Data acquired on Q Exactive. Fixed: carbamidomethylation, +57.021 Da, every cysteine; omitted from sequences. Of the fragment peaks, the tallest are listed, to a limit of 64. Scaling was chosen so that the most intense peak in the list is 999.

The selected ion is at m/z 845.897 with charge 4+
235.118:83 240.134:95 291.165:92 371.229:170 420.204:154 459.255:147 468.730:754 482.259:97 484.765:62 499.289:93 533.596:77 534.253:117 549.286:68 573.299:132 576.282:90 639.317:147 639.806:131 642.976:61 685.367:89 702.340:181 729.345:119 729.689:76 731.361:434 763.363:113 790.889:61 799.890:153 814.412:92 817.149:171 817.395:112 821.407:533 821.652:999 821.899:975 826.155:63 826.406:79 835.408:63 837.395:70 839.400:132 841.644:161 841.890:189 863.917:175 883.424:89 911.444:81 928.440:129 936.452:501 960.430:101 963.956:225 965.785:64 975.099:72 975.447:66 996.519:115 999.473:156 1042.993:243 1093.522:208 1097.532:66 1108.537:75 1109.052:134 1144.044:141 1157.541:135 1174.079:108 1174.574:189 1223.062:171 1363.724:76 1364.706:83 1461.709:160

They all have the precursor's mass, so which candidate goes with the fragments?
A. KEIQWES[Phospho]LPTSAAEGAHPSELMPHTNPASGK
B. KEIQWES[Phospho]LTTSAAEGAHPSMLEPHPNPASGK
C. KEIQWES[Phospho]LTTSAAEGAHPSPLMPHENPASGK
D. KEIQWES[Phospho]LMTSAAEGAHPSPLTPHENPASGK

C = KEIQWES[Phospho]LTTSAAEGAHPSPLMPHENPASGK. Matched ions (b and y): 10 for A, 28 for B, 32 for C and 16 for D.

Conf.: probable
Matched peaks: 291.165 is y3; 459.255 is y5; 573.299 is y6; 702.340 is y7; 839.400 is y8; 420.204 is y8(2+); 936.452 is y9; 468.730 is y9(2+); 534.253 is y10(2+); 639.317 is y12(2+); 1461.709 is y14; 731.361 is y14(2+); 799.890 is y15(2+); 533.596 is y15(3+); 835.408 is y16(2+); 863.917 is y17(2+); 576.282 is y17(3+); 928.440 is y18(2+); 963.956 is y19(2+); 642.976 is y19(3+); 999.473 is y20(2+); 1042.993 is y21(2+); 1093.522 is y22(2+); 729.345 is y22(3+); 1144.044 is y23(2+); 371.229 is b3; 499.289 is b4; 685.367 is b5; 814.412 is b6; 960.430 is b17(2+); 1157.541 is b21(2+); 1223.062 is b22(2+); 790.889 is y15-H2O(2+); 826.406 is y16-H2O(2+); 240.134 is b2-H2O; 482.259 is b4-NH3; 883.424 is b7-H3PO4; 996.519 is b8-H3PO4; 549.286 is b9-H3PO4(2+); 911.444 is b17-H3PO4(2+); 1174.079 is b22-H3PO4(2+); 821.407 is precursor-H3PO4(4+); 841.644 is precursor-NH3(4+); 235.118 is internal HP; 729.689 is y22(3+) iso1; 821.652 is precursor-H3PO4(4+) iso1; 821.899 is precursor-H3PO4(4+) iso2; 841.890 is precursor-NH3(4+) iso1; 1174.574 is b22-H3PO4(2+) iso1